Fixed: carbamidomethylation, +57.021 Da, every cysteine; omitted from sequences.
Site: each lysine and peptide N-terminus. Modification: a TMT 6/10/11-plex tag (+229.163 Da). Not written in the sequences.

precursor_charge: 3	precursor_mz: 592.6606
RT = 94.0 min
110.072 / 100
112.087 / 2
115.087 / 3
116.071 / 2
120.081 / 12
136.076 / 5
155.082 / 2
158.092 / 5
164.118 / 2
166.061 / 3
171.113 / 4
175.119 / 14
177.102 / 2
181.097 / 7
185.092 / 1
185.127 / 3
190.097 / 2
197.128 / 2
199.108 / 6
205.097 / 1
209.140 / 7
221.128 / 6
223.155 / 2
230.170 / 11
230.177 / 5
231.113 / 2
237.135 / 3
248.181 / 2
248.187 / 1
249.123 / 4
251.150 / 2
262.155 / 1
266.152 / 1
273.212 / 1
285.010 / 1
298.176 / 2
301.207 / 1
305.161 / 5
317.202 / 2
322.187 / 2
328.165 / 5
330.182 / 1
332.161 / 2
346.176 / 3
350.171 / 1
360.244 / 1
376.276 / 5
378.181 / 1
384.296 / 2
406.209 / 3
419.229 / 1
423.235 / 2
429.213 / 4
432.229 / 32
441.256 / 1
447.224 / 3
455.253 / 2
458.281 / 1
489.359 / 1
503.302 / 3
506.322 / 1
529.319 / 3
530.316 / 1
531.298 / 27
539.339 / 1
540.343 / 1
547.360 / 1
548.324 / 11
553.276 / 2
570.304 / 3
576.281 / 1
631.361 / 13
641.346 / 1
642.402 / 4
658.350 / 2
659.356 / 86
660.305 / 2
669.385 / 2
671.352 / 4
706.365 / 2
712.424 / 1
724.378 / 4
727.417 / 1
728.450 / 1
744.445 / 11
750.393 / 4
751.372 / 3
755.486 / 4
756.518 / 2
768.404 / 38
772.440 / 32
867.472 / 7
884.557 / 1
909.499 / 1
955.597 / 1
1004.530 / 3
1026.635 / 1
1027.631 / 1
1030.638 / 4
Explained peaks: 175.12 [y1+ +R]; 322.19 [y2+ +F]; 423.24 [y3+ +T]; 570.30 [y4+ +F]; 671.35 [y5+ +T]; 768.40 [y6+ +P]; 867.47 [y7+ +V]; 1004.53 [y8+ +H]; 317.20 [b1+ +S]; 432.23 [b2+ +D]; 531.30 [b3+ +V]; 659.36 [b4+ +Q]; 772.44 [b5+ +I]; 909.50 [b6+ +H]; 455.25 [b6++]; 158.09 [y1-NH3+]; 305.16 [y2-NH3+]; 406.21 [y3-NH3+]; 553.28 [y4-NH3+]; 750.39 [y6-H2O+]; 751.37 [y6-NH3+]; 641.35 [b4-H2O+]; 503.30 [a3+]; 631.36 [a4+]; 744.45 [a5+]; 171.11 [internal PT-CO]; 181.10 [internal PT-H2O]; 197.13 [internal VP]; 199.11 [internal PT]; 209.14 [internal HV-CO]; 221.13 [internal TF-CO]; 223.16 [internal IH-CO]; 231.11 [internal TF-H2O]; 237.14 [internal HV]; 249.12 [internal TF]; 251.15 [internal IH]; 298.18 [internal VPT]; 328.17 [internal PTF-H2O]; 332.16 [internal TFT-H2O]; 346.18 [internal PTF]; 350.17 [internal TFT]; 447.22 [internal PTFT]; 110.07 [H immonium]; 112.09 [R-NH3 immonium]; 120.08 [F immonium]; 230.17 [intact tag]
Hits: {"SDVQIHVPTFTFR": 0.99}
Theoretical neutral mass: 1774.9569 Da; Precursor mass error: +1.7 ppm; Intensity explained: 81%; Bond coverage: 12 of 12; Protein match: Interferon-inducible double-stranded RNA-dependent protein kinase activator A (PRKRA, O75569); Protein positions: 57-69; Order taken from the database: none

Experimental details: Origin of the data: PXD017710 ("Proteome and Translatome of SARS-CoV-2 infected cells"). Organism of origin: Homo sapiens. Human cells were infected with SARS-CoV-2 and their proteome and translatome were profiled at 2, 6, 10 and 24 hours after infection. Samples were multiplexed with TMT labelling, with a bridge channel of control sample, and the pooled multiplex was fractionated by high-pH reversed-phase chromatography. Recorded for this sample: run type: fraction series; material: cells; fraction: 6. Protein digestion was performed with trypsin. Fragment spectra were generated by HCD and measured on Q Exactive HF.